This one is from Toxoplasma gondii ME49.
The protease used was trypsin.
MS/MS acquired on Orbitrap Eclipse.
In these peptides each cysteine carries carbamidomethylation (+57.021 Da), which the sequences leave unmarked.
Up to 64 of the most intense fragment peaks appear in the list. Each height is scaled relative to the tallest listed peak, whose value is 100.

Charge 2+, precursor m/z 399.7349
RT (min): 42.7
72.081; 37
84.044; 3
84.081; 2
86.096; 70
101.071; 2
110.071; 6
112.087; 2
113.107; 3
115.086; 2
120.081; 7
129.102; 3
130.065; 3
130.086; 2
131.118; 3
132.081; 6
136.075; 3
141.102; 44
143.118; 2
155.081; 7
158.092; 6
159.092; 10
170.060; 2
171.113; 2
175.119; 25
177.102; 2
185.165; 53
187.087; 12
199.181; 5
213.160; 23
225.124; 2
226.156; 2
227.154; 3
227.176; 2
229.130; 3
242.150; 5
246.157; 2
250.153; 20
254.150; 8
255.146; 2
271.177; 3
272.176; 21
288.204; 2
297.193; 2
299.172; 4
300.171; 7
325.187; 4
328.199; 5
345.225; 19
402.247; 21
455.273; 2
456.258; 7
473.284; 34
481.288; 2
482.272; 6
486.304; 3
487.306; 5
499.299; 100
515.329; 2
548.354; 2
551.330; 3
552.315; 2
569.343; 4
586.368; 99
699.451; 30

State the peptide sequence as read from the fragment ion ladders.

The precursor, m/z 399.7349 with charge state 2+, has neutral mass 797.455 Da.

Here is the y series, read from the C-terminus and starting from water plus a proton (19.018):
y1 175.119: +156.101 = R
y2 246.157: +71.038 = A
y3 345.225: +99.068 = V
y4 402.247: +57.022 = G
y5 499.299: +97.052 = P
From the last y ion to the whole peptide (MH+): 299.16 = a gap that fits L/I + W (order open)

These singly charged ions give only part of the sequence: (299.16 Da)PGVAR.

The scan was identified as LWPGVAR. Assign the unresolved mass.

LW weighs 299.163, for the gap of 299.16.
Total: 797.455 Da calculated, 797.455 Da from the precursor.

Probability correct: 0.99
Peaks accounted for:
72.081  Imm-V
86.096  Imm-L/I
112.087  Imm-R-NH3
143.118  int. VA-CO
155.081  int. PG
158.092  y1-NH3
159.092  Imm-W
171.113  int. VA
175.119  y1
229.130  y2-NH3
246.157  y2
250.153  y5++
254.150  int. PGV
272.176  a2
300.171  b2
325.187  int. PGVA
328.199  y3-NH3
345.225  y3
402.247  y4
482.272  y5-NH3
499.299  y5